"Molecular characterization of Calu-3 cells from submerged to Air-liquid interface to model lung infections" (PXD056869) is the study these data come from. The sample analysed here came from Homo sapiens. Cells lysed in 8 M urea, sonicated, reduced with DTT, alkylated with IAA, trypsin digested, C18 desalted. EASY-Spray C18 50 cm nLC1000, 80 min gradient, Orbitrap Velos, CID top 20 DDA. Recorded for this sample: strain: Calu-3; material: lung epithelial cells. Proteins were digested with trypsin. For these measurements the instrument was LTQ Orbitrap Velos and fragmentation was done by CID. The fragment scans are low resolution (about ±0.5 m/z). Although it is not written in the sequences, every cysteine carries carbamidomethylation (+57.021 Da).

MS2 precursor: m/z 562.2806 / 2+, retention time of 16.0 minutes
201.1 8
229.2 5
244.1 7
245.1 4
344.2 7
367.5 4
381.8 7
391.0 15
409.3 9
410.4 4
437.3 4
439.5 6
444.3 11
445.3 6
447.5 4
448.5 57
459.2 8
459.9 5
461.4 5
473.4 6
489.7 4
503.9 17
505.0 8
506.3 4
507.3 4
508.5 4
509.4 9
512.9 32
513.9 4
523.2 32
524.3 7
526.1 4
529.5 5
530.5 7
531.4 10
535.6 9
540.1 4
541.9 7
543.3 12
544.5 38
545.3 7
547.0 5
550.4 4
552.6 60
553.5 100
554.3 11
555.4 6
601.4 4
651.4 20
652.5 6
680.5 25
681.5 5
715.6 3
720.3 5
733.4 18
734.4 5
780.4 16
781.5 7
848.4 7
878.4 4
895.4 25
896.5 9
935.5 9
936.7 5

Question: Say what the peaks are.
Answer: 553.5 [parent-H2O^2] | 448.5 [y7^2] | 523.2 [y4] | 512.9 [y8^2] | 895.4 [y7] | 651.4 [y5] | 503.9 [y8-H2O^2] | 780.4 [y6] | 391.0 [y6^2] | 896.5 [y7 13C] | 409.3 [y3] | 201.1 [a2] | 344.2 [b3] | 524.3 [y4 13C] | 781.5 [y6 13C] | 652.5 [y5 13C] | 229.2 [b2] | 601.4 [b5] | 506.3 [y4-NH3] | 878.4 [y7-NH3]

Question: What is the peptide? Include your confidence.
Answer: VEDEKNSFR - 0.90

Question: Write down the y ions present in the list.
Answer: y3, y4, y5, y6, y7 and y8.

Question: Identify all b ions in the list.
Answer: b2, b3 and b5.